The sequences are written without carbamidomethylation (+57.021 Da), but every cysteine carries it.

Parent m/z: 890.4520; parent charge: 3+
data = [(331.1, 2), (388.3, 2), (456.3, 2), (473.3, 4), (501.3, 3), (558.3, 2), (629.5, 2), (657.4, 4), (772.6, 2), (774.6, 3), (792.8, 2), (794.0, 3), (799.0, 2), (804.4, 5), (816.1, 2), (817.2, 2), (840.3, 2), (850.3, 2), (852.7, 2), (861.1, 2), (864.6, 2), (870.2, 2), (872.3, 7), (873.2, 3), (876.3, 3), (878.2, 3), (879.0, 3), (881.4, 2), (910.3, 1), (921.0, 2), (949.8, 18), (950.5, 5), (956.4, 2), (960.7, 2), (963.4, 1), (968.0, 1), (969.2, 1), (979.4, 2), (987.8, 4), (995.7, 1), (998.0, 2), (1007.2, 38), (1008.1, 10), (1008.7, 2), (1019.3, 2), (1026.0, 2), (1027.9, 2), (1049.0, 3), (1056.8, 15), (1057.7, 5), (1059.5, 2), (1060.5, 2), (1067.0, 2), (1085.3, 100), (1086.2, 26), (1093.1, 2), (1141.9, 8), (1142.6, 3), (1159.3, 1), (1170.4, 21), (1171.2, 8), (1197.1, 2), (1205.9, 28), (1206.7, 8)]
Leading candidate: CVAGLGVDPVDLEATLVADAEEAAKR
How sure: high
Modified residues: only the fixed ones; Elemental formula: C113H189N31O41S; Calculated mass: 2668.3378 Da; Intensity explained: 63%; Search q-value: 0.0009; Protein: PRP1 splicing factor N-terminal domain-containing protein (CHLRE_14g633650v5, A0A2K3CYX5); Location: 528-553; Observed mass: 2668.334 Da; Residues the ladder does not order: C1-V2, P9-D11, L12-L16, V17-D19, A20-R26
Peak identities: 331.1 -> b3, 473.3 -> a5, 501.3 -> b5, 657.4 -> b7, 772.6 -> b8, 774.6 -> y7, 794.0 -> y15++, 949.8 -> y18++, 950.5 -> b10-H2O, 1007.2 -> y19++, 1056.8 -> y20++, 1059.5 -> y10, 1060.5 -> y10 13C, 1085.3 -> y21++, 1141.9 -> y22++, 1170.4 -> y23++, 1205.9 -> y24++

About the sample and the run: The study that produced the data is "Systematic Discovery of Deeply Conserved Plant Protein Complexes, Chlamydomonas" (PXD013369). The biological source of the sample is Chlamydomonas reinhardtii. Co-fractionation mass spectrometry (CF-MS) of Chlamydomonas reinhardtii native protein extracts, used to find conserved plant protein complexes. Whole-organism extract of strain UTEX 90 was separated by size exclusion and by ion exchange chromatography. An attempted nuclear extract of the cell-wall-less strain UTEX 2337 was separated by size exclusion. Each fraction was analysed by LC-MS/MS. Digestion: trypsin. Fragment masses are of low resolution, good to about 0.5 m/z.